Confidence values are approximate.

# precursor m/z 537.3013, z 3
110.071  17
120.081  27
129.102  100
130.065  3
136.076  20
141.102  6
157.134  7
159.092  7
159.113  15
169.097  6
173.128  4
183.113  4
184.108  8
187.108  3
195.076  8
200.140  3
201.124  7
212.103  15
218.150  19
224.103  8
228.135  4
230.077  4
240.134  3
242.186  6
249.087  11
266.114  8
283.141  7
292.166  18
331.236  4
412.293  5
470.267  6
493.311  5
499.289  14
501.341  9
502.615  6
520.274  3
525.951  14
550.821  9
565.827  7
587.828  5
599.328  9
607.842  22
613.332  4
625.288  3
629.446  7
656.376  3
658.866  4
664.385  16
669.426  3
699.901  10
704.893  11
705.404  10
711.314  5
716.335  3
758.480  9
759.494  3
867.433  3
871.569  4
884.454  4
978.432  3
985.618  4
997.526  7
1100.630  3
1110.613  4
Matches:
- NPALNDNLEKGLLKA	99%
PTMs: none
Calculated mass: 1608.8835 Da
Mass error: -0.9 ppm
Intensity explained: 35%
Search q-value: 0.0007
From protein: Chloride intracellular channel protein 1 (CLIC1, O00299)
Taxon: Homo sapiens
Labelled peaks:
- 184.108: a2
- 195.076: b2-NH3
- 200.140: y2-H2O
- 201.124: y2-NH3
- 212.103: b2
- 218.150: y2
- 266.114: b3-NH3
- 283.141: b3
- 331.236: y3
- 412.293: int. KGLL
- 493.311: y9++
- 499.289: y14+++
- 501.341: y5
- 550.821: y10++
- 599.328: y11-NH3++
- 607.842: y11++
- 625.288: b6
- 629.446: y6
- 664.385: y12++
- 699.901: y13++
- 758.480: y7
- 871.569: y8
- 985.618: y9
- 1100.630: y10

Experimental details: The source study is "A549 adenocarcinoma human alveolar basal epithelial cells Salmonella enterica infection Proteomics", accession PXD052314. Species in the dataset: Escherichia coli and Homo sapiens. A549 cells infected with Salmonella enterica; MAPP proteasome-peptide isolation, proteasome pull-down and whole-cell extract; trypsin digestion for shotgun; label-free LC-MS/MS on Orbitrap Exploris 480. The sample: strain: A549; material: cells. Peptides analyzed as is, no protease digest. MS2 spectra: HCD, acquired on Orbitrap Exploris 480.